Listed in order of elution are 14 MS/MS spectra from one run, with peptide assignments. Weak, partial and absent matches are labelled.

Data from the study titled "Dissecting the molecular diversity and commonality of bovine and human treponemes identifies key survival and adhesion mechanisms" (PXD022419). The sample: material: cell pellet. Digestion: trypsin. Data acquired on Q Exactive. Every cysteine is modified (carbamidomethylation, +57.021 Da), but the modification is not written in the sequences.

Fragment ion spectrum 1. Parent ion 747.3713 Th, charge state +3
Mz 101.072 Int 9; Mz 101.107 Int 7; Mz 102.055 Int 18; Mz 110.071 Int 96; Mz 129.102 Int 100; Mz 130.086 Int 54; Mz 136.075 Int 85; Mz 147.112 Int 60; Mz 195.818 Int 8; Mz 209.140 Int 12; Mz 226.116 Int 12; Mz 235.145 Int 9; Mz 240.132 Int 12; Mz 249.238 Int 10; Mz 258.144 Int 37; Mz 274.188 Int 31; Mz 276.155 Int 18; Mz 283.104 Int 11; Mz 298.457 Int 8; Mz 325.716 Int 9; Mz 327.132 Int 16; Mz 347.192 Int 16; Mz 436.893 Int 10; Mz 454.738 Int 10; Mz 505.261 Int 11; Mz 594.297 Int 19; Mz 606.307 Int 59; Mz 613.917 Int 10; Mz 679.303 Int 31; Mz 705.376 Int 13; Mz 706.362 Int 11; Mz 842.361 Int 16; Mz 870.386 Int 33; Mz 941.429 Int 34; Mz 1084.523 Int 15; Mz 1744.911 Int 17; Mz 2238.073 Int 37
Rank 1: KN[Deamidated]GNTYYVLTNQHVTGTAEK at M+1 (0.45) / KNGN[Deamidated]TYYVLTNQHVTGTAEK at M+1 (0.40)
Matched peaks for the leading candidate:
mz,ion
101.072,Imm-Q
101.107,a1
102.055,Imm-E
110.071,Imm-H
129.102,y1-H2O
130.086,y1-NH3
136.075,Imm-Y
147.112,y1
226.116,b2-H2O
258.144,y2-H2O
276.155,y2
327.132,YY internal
347.192,y3
505.261,y5
606.307,y6
679.303,b6
705.376,y7
842.361,b7
941.429,b8
1084.523,y10

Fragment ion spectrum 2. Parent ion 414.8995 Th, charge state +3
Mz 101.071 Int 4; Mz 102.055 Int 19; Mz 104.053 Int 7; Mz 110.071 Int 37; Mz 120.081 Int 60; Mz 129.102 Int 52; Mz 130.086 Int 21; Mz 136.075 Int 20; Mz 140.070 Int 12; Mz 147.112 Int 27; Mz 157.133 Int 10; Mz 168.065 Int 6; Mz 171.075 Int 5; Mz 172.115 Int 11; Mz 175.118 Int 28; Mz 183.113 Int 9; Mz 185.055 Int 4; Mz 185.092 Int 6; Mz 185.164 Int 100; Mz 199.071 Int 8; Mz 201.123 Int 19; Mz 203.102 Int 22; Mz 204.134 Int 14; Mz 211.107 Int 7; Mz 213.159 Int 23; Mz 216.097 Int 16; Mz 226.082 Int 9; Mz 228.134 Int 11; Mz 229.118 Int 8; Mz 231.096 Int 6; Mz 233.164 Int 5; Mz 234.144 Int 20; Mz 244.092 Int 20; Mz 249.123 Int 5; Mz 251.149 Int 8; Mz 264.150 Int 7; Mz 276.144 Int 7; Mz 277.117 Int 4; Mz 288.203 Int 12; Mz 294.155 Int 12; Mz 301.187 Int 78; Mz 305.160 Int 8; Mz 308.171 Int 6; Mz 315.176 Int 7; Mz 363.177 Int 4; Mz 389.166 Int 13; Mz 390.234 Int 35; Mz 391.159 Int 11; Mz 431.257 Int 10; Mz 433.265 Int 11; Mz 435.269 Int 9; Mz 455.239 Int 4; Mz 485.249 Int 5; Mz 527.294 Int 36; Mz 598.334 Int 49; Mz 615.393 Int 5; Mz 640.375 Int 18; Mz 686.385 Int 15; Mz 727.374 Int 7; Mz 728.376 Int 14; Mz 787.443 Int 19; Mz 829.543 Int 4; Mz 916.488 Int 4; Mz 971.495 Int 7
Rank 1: VLNEFLHGVSK (0.99)
Matched peaks:
mz,ion
102.055,Imm-E
110.071,Imm-H
120.081,Imm-F
129.102,y1-H2O
130.086,y1-NH3
147.112,y1
185.164,a2
213.159,b2
234.144,y2
264.150,y5²⁺
294.155,HGV internal
308.171,LHG internal
390.234,y4
391.159,NEF internal
455.239,FLHG internal
527.294,y5
640.375,y6
787.443,y7
916.488,y8

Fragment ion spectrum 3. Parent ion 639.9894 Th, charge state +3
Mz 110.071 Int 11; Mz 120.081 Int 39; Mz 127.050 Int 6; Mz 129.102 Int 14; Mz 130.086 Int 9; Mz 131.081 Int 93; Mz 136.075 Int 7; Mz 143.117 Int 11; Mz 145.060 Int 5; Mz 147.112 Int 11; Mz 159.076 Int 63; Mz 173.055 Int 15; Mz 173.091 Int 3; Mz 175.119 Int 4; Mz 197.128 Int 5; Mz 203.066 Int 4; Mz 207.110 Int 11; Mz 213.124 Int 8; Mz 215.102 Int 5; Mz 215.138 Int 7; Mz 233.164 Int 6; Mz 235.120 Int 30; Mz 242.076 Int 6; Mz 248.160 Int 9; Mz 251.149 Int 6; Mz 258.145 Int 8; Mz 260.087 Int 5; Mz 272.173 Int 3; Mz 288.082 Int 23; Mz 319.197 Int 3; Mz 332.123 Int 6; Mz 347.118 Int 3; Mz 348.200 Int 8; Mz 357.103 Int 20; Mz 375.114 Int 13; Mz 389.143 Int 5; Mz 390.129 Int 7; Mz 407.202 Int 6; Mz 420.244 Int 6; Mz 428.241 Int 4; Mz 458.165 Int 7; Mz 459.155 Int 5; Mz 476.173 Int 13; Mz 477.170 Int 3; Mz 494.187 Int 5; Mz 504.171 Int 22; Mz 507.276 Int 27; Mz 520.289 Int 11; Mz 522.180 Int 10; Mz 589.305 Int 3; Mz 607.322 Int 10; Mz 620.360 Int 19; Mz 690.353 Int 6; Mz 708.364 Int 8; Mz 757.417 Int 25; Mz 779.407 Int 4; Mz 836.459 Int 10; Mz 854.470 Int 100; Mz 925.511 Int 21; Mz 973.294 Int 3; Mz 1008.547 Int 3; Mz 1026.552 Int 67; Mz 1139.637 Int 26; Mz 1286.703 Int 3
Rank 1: SAVN[Deamidated]GDSFITAPHISTATK (0.90)
Matched peaks:
mz,ion
110.071,Imm-H
120.081,Imm-F
129.102,y1-H2O
130.086,y1-NH3
131.081,a2
145.060,N[Deamidated]G-CO internal
147.112,y1
159.076,b2
173.055,N[Deamidated]G internal
173.091,TA internal
197.128,IT-H2O internal
203.066,DS internal
215.102,VN[Deamidated] internal
215.138,IT internal
235.120,PH internal
242.076,GDS-H2O internal
248.160,y2
251.149,HI internal
258.145,b3
260.087,GDS internal
288.082,N[Deamidated]GD internal
319.197,y3
348.200,PHI internal
375.114,N[Deamidated]GDS internal
407.202,TAPH internal
420.244,y4
507.276,y5
607.322,PHISTA internal
620.360,y6
757.417,y7
836.459,y8-H2O
854.470,y8
925.511,y9
1008.547,y10-H2O
1026.552,y10
1139.637,y11
1286.703,y12

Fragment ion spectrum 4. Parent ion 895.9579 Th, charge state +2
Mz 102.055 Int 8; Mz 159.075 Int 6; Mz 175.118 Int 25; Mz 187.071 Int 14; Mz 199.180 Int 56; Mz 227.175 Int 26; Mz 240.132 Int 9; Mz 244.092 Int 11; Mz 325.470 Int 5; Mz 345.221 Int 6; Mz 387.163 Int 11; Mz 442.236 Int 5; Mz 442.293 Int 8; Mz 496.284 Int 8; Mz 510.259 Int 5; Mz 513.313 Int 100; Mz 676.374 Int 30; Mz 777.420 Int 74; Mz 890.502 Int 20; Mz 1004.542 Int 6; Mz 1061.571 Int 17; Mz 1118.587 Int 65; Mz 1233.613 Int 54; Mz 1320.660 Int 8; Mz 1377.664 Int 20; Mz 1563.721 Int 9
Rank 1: ILGEGSN[Deamidated]GGNITYPAAVR at M+1 (0.90)
Matched peaks:
mz,ion
102.055,Imm-E
159.075,GE-CO internal
175.118,y1
187.071,GE internal
199.180,a2
227.175,b2
240.132,PAA internal
244.092,GEG internal
345.221,y3
496.284,y5-NH3
513.313,y5
676.374,y6
777.420,y7
890.502,y8
1004.542,y9
1061.571,y10
1118.587,y11
1233.613,y12
1320.660,y13
1377.664,y14
1563.721,y16

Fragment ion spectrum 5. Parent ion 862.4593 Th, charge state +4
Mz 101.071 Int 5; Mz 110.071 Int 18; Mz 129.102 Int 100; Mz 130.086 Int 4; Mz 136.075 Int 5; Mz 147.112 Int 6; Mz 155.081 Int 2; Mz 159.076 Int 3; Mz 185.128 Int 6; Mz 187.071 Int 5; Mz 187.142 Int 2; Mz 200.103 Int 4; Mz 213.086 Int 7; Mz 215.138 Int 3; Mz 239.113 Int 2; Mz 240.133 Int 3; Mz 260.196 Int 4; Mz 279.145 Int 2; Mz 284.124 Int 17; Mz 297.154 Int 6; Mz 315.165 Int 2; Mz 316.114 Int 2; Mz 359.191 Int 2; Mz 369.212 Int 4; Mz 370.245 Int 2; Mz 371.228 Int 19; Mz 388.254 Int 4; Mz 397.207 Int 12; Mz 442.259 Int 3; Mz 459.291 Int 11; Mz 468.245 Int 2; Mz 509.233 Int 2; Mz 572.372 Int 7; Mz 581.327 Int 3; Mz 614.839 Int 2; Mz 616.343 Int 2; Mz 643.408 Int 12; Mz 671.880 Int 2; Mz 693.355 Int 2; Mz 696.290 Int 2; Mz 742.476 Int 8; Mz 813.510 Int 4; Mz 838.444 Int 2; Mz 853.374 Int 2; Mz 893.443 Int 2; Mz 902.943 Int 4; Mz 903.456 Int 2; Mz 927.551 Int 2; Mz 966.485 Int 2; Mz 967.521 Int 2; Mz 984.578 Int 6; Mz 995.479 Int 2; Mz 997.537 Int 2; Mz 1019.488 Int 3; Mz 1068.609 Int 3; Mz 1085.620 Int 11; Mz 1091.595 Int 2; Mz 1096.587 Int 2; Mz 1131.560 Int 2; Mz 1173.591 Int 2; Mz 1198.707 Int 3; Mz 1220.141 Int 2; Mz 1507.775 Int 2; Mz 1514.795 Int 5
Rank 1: EGKPDAIIALTHIDSDQKGEEITGNAVALAQIK at M+1 (0.90)
Matched peaks:
mz,ion
101.071,Imm-Q
110.071,Imm-H
129.102,y1-H2O
130.086,y1-NH3
147.112,y1
159.076,a2
185.128,AI internal
187.071,b2
187.142,LT-CO internal
200.103,AQ internal
213.086,PD internal
215.138,LT internal
239.113,TH internal
260.196,y2
284.124,PDA internal
297.154,b3-H2O
315.165,b3
316.114,GEE internal
370.245,y3-H2O
371.228,y3-NH3
388.254,y3
397.207,PDAI internal
442.259,y4-NH3
459.291,y4
509.233,b5-H2O
572.372,y5
581.327,PDAIIA internal
614.839,b12-H2O²⁺
643.408,y6
671.880,b13-NH3²⁺
693.355,b7-H2O
742.476,y7
813.510,y8
902.943,b17²⁺
927.551,y9
984.578,y10
1068.609,y11-NH3
1085.620,y11
1091.595,b11-H2O
1198.707,y12

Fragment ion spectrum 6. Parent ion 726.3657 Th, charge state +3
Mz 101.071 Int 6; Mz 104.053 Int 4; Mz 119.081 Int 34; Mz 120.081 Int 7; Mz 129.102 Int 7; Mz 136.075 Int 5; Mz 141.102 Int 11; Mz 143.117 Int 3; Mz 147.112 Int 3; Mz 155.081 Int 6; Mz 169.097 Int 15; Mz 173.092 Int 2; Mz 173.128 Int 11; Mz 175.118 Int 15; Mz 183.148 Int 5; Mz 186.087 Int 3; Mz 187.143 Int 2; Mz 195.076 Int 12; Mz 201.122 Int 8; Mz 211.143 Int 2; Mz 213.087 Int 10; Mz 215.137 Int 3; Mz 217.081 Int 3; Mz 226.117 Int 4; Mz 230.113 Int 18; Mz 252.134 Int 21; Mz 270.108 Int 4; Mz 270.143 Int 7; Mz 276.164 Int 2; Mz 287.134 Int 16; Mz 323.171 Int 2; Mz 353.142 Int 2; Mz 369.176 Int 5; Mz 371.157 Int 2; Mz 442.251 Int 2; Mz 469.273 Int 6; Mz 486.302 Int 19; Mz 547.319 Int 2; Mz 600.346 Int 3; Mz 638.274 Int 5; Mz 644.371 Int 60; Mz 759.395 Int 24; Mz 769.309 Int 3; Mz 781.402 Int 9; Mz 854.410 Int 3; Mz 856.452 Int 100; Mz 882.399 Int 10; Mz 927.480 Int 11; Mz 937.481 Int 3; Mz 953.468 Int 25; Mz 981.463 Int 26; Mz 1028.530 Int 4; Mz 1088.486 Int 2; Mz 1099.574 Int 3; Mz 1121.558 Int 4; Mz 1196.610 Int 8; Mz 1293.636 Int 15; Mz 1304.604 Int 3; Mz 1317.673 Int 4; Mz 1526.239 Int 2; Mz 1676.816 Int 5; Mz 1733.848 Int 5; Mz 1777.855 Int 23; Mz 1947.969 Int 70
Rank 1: TQGLTDMIVPATAPDGTPITR, carrying a sodium ion in place of a proton (+21.982 Da) at an undetermined site (0.90)
Matched peaks:
mz,ion
101.071,Imm-Q
104.053,Imm-M
141.102,PA-CO internal
155.081,AT-H2O internal
169.097,PA internal
173.092,AT internal
175.118,y1
183.148,PI-CO internal
186.087,QG internal
187.143,LT-CO internal
211.143,PI internal
213.087,b2-NH3
215.137,LT internal
230.113,b2
252.134,PAT-H2O internal
270.108,b3-NH3
270.143,PAT internal
276.164,y2
287.134,b3
371.157,PDGT internal
469.273,y4-NH3
486.302,y4
638.274,b6
644.371,y6
759.395,y7
769.309,b7
856.452,y8
882.399,b8
927.480,y9
937.481,y18-NH3²⁺
953.468,a9
981.463,b9
1028.530,y10
1099.574,y11
1196.610,y12
1304.604,b13-NH3
1676.816,y16
1777.855,y17
1947.969,y19

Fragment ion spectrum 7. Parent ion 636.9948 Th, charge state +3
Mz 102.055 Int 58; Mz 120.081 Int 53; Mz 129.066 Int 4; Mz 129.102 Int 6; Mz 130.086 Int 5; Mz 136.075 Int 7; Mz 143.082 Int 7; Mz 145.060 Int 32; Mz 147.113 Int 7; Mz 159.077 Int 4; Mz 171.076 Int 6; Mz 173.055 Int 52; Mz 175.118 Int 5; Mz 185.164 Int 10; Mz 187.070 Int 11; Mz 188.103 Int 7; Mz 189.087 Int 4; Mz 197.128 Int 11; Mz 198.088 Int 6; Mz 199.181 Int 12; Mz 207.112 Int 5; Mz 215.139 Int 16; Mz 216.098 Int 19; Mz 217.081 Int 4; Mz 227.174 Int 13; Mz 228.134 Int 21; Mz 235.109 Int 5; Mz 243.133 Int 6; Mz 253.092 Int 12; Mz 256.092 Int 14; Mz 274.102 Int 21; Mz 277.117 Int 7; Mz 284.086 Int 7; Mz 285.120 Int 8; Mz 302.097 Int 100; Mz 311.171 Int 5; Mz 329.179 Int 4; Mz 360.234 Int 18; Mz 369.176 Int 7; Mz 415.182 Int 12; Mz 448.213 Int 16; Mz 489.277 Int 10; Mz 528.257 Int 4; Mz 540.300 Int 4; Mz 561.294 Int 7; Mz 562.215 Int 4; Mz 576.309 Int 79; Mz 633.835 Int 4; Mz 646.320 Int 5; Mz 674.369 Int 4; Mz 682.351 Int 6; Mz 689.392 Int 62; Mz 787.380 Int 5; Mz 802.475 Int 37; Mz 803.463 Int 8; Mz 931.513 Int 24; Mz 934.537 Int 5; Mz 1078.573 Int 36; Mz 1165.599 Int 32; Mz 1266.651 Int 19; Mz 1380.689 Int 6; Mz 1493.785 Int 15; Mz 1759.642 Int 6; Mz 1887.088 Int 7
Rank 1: N[Deamidated]GEILNTSFELLSEGRK at M+1 (0.90)
Matched peaks:
mz,ion
102.055,Imm-E
120.081,Imm-F
129.102,y1-H2O
130.086,y1-NH3
145.060,a2
147.113,y1
159.077,GE-CO internal
171.076,TS-H2O internal
173.055,b2
187.070,GE internal
188.103,NT-CO internal
189.087,TS internal
198.088,NT-H2O internal
199.181,IL-CO internal
207.112,SF-CO internal
215.139,EI-CO internal
216.098,NT internal
217.081,SE internal
227.174,IL internal
228.134,LN internal
235.109,SF internal
243.133,EI internal
274.102,a3
277.117,FE internal
284.086,b3-H2O
302.097,b3
311.171,LNT-H2O internal
329.179,LNT internal
360.234,y3
415.182,b4
489.277,y4
528.257,b5
576.309,y5
633.835,y11²⁺
682.351,y12-NH3²⁺
689.392,y6
802.475,y7
931.513,y8
1078.573,y9
1165.599,y10
1266.651,y11
1380.689,y12
1493.785,y13

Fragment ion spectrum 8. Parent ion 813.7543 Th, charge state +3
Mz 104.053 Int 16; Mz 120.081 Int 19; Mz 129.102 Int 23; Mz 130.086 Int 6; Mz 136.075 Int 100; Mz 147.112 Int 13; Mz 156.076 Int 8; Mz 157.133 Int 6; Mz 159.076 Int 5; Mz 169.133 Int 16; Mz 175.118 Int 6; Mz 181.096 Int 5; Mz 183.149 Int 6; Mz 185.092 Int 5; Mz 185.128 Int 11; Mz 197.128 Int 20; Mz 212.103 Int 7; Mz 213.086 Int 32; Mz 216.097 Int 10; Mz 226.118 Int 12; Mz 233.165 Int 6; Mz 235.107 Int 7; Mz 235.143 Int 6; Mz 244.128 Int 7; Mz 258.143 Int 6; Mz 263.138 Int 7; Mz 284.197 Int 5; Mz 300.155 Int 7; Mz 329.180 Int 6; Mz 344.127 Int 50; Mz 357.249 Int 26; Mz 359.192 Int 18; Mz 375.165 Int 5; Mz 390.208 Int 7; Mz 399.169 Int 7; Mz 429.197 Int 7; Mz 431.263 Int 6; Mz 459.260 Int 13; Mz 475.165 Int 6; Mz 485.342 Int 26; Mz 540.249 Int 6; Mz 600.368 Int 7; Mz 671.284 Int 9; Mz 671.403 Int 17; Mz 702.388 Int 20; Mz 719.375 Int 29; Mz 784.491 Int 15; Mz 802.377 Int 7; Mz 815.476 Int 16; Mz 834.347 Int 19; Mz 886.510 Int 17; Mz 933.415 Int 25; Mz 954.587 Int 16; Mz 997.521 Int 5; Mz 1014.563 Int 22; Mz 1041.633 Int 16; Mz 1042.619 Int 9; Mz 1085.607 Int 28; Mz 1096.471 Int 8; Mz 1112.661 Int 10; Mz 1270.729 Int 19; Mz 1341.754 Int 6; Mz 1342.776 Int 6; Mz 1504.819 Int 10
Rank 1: MPDMPVYVYAGTASGLLADKPIK at M+2 (0.99)
Matched peaks:
mz,ion
104.053,Imm-M
129.102,y1-H2O
130.086,y1-NH3
136.075,Imm-Y
147.112,y1
157.133,LA-CO internal
159.076,GT internal
169.133,PV-CO internal
185.092,PD-CO internal
185.128,LA internal
197.128,PV internal
213.086,PD internal
216.097,ASG internal
235.107,YA internal
235.143,VY-CO internal
244.128,DK internal
258.143,SGL internal
263.138,VY internal
284.197,GLL internal
300.155,LAD internal
329.180,ASGL internal
344.127,b3
357.249,y3
459.260,PVYV internal
475.165,b4
485.342,y4
540.249,PDMPV internal
600.368,y5
671.284,b6
671.403,y6
784.491,y7
834.347,b7
933.415,b8
954.587,y9
1041.633,y10
1096.471,b9
1112.661,y11
1270.729,y13
1341.754,y14
1504.819,y15

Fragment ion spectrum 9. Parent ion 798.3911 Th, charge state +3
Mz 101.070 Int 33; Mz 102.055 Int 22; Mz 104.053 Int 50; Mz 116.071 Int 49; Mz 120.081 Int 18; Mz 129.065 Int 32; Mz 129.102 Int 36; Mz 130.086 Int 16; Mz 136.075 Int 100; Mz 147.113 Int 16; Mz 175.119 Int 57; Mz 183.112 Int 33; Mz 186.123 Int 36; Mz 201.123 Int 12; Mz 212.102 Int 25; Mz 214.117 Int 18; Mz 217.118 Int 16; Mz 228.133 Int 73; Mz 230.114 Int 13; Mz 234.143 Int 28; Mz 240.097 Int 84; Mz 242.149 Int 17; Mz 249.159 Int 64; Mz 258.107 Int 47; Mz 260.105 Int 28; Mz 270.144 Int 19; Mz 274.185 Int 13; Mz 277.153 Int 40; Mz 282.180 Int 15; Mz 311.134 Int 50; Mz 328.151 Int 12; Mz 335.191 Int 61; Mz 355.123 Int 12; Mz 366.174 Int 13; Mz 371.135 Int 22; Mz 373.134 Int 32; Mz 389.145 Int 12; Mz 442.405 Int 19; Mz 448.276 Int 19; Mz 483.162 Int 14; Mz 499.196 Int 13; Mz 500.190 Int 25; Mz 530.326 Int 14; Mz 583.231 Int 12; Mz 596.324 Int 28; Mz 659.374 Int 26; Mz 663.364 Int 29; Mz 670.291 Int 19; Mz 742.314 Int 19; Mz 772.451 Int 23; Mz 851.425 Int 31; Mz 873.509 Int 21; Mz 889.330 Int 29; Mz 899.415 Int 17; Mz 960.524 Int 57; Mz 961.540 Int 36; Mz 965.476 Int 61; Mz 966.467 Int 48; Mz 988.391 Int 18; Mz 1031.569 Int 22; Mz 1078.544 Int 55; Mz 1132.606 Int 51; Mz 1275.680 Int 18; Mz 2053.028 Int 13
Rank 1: EQMQGGEEVLNVINGMNTITSK at M+1 (0.98)
Matched peaks:
mz,ion
101.070,Imm-Q
102.055,a1
104.053,Imm-M
129.102,y1-H2O
130.086,y1-NH3
147.113,y1
217.118,y2-NH3
230.114,a2
234.143,y2
240.097,b2-H2O
258.107,b2
335.191,y3
371.135,b3-H2O
373.134,GGEE internal
389.145,b3
448.276,y4
499.196,b4-H2O
500.190,b4-NH3
663.364,y6
851.425,y8
889.330,b8
965.476,y9
988.391,b9
1078.544,y10

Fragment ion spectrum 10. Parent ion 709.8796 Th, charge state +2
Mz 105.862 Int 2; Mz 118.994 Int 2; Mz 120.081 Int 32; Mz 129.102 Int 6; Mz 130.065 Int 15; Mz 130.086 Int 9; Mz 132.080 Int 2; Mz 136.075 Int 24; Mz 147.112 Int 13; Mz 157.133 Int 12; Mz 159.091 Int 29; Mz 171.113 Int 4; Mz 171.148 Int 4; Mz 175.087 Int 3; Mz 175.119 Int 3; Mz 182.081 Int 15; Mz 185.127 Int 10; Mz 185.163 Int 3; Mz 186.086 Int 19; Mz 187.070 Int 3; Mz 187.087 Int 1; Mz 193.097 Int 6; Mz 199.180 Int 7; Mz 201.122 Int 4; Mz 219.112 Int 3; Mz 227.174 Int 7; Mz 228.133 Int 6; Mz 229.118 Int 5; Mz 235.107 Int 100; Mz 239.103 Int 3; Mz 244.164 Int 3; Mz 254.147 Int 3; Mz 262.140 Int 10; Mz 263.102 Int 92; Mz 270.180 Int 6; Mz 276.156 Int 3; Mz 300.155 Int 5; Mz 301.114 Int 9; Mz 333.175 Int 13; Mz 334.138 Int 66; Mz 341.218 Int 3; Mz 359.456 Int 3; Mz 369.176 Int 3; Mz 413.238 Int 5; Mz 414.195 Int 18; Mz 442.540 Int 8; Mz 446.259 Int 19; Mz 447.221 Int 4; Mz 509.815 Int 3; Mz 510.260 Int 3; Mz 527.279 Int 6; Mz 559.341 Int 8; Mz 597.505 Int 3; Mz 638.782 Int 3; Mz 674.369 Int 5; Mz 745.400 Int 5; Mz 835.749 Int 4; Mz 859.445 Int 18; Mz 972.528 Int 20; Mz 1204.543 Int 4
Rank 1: DFALLNADILADK (0.99)
Matched peaks:
mz,ion
120.081,Imm-F
129.102,y1-H2O
130.086,y1-NH3
147.112,y1
157.133,AL-CO internal
185.127,AL internal
186.086,NA internal
187.070,AD internal
199.180,LL-CO internal
201.122,DI-CO internal
219.112,FA internal
227.174,LL internal
228.133,LN internal
229.118,DI internal
235.107,a2
262.140,y2
263.102,b2
300.155,ADI internal
301.114,NAD internal
333.175,y3
334.138,b3
341.218,LLN internal
413.238,ADIL internal
414.195,LNAD internal
446.259,y4
447.221,b4
559.341,y5
674.369,y6
859.445,y8
972.528,y9

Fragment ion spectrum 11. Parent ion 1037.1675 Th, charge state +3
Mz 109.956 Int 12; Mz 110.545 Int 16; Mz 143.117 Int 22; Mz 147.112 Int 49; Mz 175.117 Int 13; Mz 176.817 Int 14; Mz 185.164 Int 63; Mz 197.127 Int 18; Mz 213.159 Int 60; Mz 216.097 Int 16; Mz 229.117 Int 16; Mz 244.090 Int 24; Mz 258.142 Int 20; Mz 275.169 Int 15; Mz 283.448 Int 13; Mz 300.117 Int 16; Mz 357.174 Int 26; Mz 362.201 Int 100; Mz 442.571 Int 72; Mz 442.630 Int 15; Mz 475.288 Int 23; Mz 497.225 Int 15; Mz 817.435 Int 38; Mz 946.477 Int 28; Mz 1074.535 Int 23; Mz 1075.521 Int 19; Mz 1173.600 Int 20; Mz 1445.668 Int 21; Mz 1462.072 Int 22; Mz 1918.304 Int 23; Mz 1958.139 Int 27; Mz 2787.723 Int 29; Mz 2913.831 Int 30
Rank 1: VITESMN[Deamidated]EMASGAVQISNAVQEVNEISQK at M+2 (0.40) / VITESMNEMASGAVQISN[Deamidated]AVQEVNEISQK at M+2 (0.35) / VITESMNEMASGAVQ[Deamidated]ISNAVQEVNEISQK at M+2 (0.15)
Matched peaks for the leading candidate:
mz,ion
147.112,y1
185.164,a2
213.159,b2
216.097,SQ internal
229.117,EV internal
244.090,NE internal
258.142,y2-NH3
275.169,y2
357.174,VQE internal
362.201,y3
475.288,y4
817.435,y7
946.477,y8
1074.535,y9
1173.600,y10

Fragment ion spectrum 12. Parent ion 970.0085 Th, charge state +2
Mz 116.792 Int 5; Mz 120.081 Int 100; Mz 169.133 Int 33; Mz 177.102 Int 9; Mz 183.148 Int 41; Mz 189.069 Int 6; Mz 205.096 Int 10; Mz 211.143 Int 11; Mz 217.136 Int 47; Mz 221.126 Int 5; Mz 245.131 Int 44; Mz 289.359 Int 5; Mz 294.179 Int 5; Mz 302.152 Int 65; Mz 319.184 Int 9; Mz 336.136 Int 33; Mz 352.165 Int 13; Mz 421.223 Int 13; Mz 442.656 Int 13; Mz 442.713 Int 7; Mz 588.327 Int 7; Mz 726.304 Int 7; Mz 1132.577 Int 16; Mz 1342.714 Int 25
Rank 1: LMGFFPITNSLEEALQK at M+1 (0.85) / another sequence or form (0.15)
Matched peaks:
mz,ion
120.081,Imm-F
177.102,GF-CO internal
183.148,PI-CO internal
189.069,MG internal
205.096,GF internal
211.143,PI internal
217.136,a2
245.131,b2
302.152,b3
336.136,MGF internal
352.165,GFF internal
588.327,y5
1132.577,y10
1342.714,y12

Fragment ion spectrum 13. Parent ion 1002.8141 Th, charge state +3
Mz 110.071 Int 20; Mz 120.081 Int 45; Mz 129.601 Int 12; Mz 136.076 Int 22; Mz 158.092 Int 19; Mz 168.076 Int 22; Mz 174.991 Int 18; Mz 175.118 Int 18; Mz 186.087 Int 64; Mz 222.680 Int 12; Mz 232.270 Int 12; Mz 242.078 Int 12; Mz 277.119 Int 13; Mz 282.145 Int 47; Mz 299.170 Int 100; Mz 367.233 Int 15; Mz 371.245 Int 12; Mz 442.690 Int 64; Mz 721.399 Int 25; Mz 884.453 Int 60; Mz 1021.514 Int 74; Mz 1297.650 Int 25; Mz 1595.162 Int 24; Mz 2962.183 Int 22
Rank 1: QGLIN[Deamidated]GSLFEEENFEYIHYFTQAVR at M+1 (0.75) / QGLINGSLFEEEN[Deamidated]FEYIHYFTQAVR at M+1 (0.10)
Matched peaks for the leading candidate:
mz,ion
110.071,Imm-H
120.081,Imm-F
136.076,Imm-Y
158.092,a2
168.076,b2-H2O
175.118,y1
186.087,b2
277.119,FE internal
282.145,b3-NH3
299.170,b3
721.399,y6
884.453,y7
1021.514,y8
1297.650,y10

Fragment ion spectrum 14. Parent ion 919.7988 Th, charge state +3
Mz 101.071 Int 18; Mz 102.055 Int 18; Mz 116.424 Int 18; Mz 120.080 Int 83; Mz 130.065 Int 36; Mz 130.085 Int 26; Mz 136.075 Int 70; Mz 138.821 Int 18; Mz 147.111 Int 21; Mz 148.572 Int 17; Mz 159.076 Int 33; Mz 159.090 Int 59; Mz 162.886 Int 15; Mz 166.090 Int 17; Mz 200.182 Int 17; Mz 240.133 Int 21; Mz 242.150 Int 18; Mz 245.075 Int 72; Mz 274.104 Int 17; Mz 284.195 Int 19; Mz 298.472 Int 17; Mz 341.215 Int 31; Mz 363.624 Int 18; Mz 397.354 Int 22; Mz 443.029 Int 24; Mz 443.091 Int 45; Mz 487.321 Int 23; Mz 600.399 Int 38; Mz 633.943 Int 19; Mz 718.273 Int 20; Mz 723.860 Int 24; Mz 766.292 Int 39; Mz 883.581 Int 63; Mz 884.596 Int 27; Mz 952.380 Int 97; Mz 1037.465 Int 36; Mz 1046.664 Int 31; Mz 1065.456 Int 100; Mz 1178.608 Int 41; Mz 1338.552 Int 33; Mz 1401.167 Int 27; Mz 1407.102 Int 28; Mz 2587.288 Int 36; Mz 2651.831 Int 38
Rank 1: DTDRDYWLSADEATAYGLILQVIK at M+1 (0.90)
Matched peaks:
mz,ion
101.071,Imm-Q
102.055,Imm-E
130.085,y1-NH3
136.075,Imm-Y
147.111,y1
159.076,SA internal
159.090,Imm-W
242.150,LQ internal
245.075,DE internal
274.104,SAD internal
284.195,GLI internal
341.215,LQV internal
487.321,y4
600.399,y5
766.292,b6
883.581,y8
952.380,b7
1037.465,a8
1046.664,y9
1065.456,b8
1338.552,b11